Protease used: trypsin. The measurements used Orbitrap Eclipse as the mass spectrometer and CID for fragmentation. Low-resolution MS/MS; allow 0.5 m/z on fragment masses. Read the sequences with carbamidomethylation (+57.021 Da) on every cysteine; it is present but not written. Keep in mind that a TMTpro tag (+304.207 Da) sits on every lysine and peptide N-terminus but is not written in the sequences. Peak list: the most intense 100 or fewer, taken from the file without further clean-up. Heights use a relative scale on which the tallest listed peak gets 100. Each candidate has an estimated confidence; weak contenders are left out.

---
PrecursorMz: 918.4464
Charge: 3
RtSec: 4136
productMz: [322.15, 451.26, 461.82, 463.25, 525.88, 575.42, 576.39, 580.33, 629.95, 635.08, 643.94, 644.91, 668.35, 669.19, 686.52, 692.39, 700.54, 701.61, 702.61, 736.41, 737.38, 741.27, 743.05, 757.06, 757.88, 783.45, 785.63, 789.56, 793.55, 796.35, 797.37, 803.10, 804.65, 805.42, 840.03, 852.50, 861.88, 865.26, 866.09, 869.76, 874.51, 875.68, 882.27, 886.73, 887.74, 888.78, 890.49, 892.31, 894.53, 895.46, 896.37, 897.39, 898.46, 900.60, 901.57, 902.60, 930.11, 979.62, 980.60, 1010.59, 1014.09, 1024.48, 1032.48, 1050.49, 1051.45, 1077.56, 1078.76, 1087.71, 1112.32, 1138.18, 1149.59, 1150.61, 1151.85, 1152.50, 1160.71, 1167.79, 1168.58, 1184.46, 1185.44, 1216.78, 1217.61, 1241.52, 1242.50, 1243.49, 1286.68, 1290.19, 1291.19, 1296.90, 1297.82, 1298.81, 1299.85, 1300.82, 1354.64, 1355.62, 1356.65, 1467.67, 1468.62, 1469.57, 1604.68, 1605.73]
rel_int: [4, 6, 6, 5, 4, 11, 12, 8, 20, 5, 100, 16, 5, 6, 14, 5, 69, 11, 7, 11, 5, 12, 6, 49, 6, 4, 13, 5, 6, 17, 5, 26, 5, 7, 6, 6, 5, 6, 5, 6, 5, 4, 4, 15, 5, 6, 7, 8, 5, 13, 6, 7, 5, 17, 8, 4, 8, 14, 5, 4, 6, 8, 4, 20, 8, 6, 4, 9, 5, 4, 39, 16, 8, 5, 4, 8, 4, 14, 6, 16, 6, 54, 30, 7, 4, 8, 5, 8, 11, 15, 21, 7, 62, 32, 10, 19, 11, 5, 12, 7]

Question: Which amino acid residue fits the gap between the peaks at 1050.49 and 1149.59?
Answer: The separation is 99.10, consistent with valine (V) at residue mass 99.07.

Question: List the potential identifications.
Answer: SALCGEQVHILGCEVSEEEFR
Estimated probability: 99%

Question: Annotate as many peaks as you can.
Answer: y2 = 322.15; y3 = 451.26; y4 = 580.33; y6 = 796.35; y7 = 895.46; y8 = 1024.48; y9 = 1184.46; y10 = 1241.52; y11 = 1354.64; y12 = 1467.67; y13 = 1604.68; y13^2+ = 803.10; y14^2+ = 852.50; b2 = 463.25; b3 = 576.39; b4 = 736.41; b5 = 793.55; b7 = 1050.49; b8 = 1149.59; b8^2+ = 575.42; b9 = 1286.68; b9^2+ = 643.94; b10^2+ = 700.54; b11^2+ = 757.06; b12^2+ = 785.63; b14^2+ = 930.11; b15^2+ = 979.62; b17^2+ = 1087.71; b19^2+ = 1216.78; b20^2+ = 1290.19; b7-H2O = 1032.48; b4 M+1 = 737.38; y6 M+1 = 797.37; y7 M+1 = 896.37; b7 M+1 = 1051.45; b8 M+1 = 1150.61; y9 M+1 = 1185.44; y10 M+1 = 1242.50; y11 M+1 = 1355.62; y12 M+1 = 1468.62; y13 M+1 = 1605.73

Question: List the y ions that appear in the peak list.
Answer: y2, y3, y4, y6, y7, y8, y9, y10, y11, y12, y13 and y14.